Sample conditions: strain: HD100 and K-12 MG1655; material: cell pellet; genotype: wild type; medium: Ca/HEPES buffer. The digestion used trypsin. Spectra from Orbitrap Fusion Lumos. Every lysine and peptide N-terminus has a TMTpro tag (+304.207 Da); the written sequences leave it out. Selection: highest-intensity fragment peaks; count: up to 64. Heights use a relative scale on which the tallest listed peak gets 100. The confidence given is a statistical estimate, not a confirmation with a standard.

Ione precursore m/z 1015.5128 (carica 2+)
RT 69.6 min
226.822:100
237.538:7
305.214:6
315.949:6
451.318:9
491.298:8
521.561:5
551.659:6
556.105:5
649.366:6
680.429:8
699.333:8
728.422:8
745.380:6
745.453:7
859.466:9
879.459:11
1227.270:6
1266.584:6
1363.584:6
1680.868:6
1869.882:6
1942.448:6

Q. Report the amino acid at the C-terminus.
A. Lysine, written K.

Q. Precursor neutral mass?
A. (m/z − 1.00728) × 2 = 2029.011 Da.

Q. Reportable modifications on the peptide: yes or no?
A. No modification to report.

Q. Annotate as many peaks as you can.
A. 451.318 y1, 728.422 y3, 859.466 y4, 1266.584 y7, 491.298 b1, 879.459 b5, 305.214 whole tag

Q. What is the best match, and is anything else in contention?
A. WTATDYEMNYK, 99%

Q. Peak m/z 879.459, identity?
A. The signal at m/z 879.459 corresponds to b5, namely the first 5 residues (WTATD), charge 1+.

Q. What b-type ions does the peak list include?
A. b1 and b5.

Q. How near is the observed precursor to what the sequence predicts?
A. The calculated m/z equals 1015.5129; accordingly, the error equals -0.1 ppm.